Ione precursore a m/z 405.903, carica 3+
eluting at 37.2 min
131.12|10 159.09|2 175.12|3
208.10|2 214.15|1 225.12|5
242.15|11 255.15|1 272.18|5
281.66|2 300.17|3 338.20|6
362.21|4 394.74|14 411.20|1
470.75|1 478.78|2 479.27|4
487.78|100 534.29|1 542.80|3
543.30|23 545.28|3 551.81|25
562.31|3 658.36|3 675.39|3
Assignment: LQWLLSGSRR
Probability: 99%
Other possibilities: none in contention
Formula: C54H90N18O14
Calculated mass: 1214.6884 Da
Measured neutral mass: 1214.687 Da
Residues the ladder does not order: S6-R9
Explained peaks: [(175.12, "y1+"), (562.31, "y5+"), (281.66, "y5++"), (675.39, "y6+"), (338.20, "y6++"), (394.74, "y7++"), (487.78, "y8++"), (551.81, "y9++"), (242.15, "b2+"), (545.28, "y5-NH3+"), (658.36, "y6-NH3+"), (478.78, "y8-H2O++"), (479.27, "y8-NH3++"), (542.80, "y9-H2O++"), (543.30, "y9-NH3++"), (225.12, "b2-NH3+"), (411.20, "b3-NH3+"), (214.15, "a2+"), (272.18, "int(WL-CO)"), (300.17, "int(WL)"), (159.09, "W immonium")]

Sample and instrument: Conditions of this sample: run type: standard. Ion dissociation was performed by HCD. Origin: chemical peptide synthesis.